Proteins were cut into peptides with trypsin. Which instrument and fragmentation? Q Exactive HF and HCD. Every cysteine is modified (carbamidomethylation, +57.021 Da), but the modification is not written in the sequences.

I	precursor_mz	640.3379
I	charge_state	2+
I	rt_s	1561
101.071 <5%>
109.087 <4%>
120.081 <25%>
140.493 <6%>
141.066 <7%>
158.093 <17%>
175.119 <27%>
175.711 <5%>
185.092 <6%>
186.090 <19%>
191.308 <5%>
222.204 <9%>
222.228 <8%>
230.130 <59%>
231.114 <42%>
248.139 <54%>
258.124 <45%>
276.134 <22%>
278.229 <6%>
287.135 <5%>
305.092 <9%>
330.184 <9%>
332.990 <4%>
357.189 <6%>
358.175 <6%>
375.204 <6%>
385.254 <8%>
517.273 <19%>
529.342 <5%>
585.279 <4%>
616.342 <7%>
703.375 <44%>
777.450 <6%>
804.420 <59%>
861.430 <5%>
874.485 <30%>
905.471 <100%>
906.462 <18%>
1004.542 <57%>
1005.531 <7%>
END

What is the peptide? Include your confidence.
  QFVTTSVNVER | 99%

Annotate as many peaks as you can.
- 905.471: y8
- 804.420: y7
- 1004.542: y9
- 248.139: a2
- 258.124: b2-H2O
- 703.375: y6
- 175.119: y1
- 120.081: imm. F
- 276.134: b2
- 517.273: y4
- 158.093: y1-NH3
- 616.342: y5
- 357.189: b3-H2O
- 358.175: b3-NH3
- 375.204: b3
- 101.071: a1
- 287.135: y2-NH3

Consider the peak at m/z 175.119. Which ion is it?
The identity of the m/z 175.119 peak is y1: the last residue (R), charge 1+.

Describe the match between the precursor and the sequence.
The error is +3.5 ppm relative to the theoretical m/z of 640.3357.

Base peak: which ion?
The peak at m/z 905.471 belongs to y8, i.e. the last 8 residues (TTSVNVER), charge 1+.

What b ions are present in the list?
b2 and b3.